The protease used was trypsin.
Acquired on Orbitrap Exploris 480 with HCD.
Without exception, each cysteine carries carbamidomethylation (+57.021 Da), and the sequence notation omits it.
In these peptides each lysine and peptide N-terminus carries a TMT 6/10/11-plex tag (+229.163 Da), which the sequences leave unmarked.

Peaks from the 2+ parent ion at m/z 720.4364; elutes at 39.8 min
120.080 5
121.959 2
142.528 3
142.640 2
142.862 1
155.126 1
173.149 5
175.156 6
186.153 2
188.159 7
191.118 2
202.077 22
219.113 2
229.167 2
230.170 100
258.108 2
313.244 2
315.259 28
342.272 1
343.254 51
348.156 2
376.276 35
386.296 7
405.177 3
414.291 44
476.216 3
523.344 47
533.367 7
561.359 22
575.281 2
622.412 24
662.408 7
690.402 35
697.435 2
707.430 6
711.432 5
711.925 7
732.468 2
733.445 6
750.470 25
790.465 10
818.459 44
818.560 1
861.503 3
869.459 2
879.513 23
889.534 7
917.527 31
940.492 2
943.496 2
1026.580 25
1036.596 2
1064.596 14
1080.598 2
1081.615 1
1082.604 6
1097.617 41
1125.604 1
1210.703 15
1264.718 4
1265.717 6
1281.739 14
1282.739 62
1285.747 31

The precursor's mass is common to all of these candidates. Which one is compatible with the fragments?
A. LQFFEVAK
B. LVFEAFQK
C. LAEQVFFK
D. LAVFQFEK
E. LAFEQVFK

The answer is LAFEQVFK, option E. Ion types: b and y; matched: 4 for A, 4 for B, 8 for C, 6 for D and 14 for E.

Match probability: 0.99
Explained peaks:
120.080,Imm-F
191.118,int. AF-CO
219.113,int. AF
230.170,whole tag
258.108,int. EQ
315.259,a1
343.254,b1
348.156,int. AFE
376.276,y1
386.296,a2
405.177,int. FEQ
414.291,b2
476.216,int. AFEQ
523.344,y2
533.367,a3
561.359,b3
622.412,y3
662.408,a4
690.402,b4
711.432,precursor-H2O 2+
711.925,precursor-NH3 2+
733.445,y4-NH3
750.470,y4
790.465,a5
818.459,b5
861.503,y5-H2O
879.513,y5
889.534,a6
917.527,b6
1026.580,y6
1036.596,a7
1064.596,b7
1080.598,y7-NH3
1097.617,y7